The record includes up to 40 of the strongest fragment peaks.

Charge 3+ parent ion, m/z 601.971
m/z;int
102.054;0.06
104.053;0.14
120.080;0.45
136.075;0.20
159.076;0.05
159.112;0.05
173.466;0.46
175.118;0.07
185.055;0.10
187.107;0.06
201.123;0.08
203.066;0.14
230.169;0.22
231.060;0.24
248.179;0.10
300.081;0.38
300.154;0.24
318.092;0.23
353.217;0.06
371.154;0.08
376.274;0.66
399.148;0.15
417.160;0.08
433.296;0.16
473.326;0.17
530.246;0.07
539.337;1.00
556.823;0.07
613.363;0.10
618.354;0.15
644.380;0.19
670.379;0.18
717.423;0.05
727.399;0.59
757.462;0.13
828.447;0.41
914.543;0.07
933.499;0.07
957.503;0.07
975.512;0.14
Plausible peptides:
* DDSVIADLFTGMYK[TMT6plex] - 0.99
Mods: a TMT 6/10/11-plex tag on K14 | Share of listed intensity explained: 72% | Source protein: Ubiquitin carboxyl-terminal hydrolase-like protein (CTHT_0026420, G0S6J3) | Residues: 1910-1923 | Species: Chaetomium thermophilum
Peak labels: y2 (539.337); y1 (376.274); y4 (727.399); imm(F) (120.080); y5 (828.447); b3-H2O (300.081); b2 (231.060); internal IAD (300.154); b3 (318.092); cleaved tag (230.169); imm(Y) (136.075); y3 (670.379); b4-H2O (399.148); a2 (203.066); y6 (975.512); imm(M) (104.053); b4 (417.160); b5 (530.246); y6-H2O (957.503); internal SV (187.107); internal SV-CO (159.112); internal TG (159.076)

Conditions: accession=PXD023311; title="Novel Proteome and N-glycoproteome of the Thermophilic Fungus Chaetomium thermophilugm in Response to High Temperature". Sample source (organism): Thermochaetoides thermophila. Sample details: strain: CGMCC 3.17990; material: mycelium; medium: CCM medium; time: 3 days growth; temperature: 30, 50 and 55 °C mixed in one TMT set; fraction: 14. Proteolysis was carried out with trypsin. Acquisition details: instrument Q Exactive Plus, fragmentation HCD.